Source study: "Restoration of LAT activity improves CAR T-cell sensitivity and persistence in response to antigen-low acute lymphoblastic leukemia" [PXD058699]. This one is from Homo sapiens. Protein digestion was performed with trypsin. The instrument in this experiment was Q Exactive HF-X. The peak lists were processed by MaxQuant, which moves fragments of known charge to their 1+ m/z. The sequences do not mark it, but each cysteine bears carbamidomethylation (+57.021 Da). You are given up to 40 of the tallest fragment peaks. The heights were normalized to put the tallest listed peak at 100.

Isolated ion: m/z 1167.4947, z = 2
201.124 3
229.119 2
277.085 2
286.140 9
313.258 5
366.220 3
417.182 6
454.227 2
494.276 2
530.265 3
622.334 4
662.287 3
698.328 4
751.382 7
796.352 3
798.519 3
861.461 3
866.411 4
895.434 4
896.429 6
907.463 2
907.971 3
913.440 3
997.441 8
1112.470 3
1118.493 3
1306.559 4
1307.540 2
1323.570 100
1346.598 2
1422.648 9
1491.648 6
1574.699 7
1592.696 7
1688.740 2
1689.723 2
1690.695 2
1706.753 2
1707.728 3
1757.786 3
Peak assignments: {"366.22": "y3 +NAR(+6)", "494.28": "y4 +Q", "622.33": "y5 +Q", "751.38": "y6 +E", "866.41": "y7 +D", "997.44": "y8 +M", "1112.47": "y9 +D", "1323.57": "y11 +PN", "662.29": "y11 2+", "1422.65": "y12 +V", "1690.70": "y14 +TS(ph)", "229.12": "b2 +DI", "286.14": "b3 +G", "417.18": "b4 +M", "530.27": "b5 +L", "1306.56": "y11-NH3", "1491.65": "y13-H3PO4", "1592.70": "y14-H3PO4", "1706.75": "y15-H3PO4", "913.44": "b9-H3PO4", "201.12": "a2", "1118.49": "parent-H3PO4 2+"}
Peptide call: DIGMLNTS(ph)VPNDMDEQQNAR(+6) - high / DIGMLNT(ph)SVPNDMDEQQNAR(+6) - very low
Too few site-determining ions to place the modification firmly.
Modifications: phosphorylation on S8 and a heavy SILAC label on R20; Error: -0.5 ppm; Share of listed intensity explained: 77%; Bond coverage: 14 of 19; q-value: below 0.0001; From protein: F-box only protein 30 (FBXO30, Q8TB52); Measured neutral mass: 2332.975 Da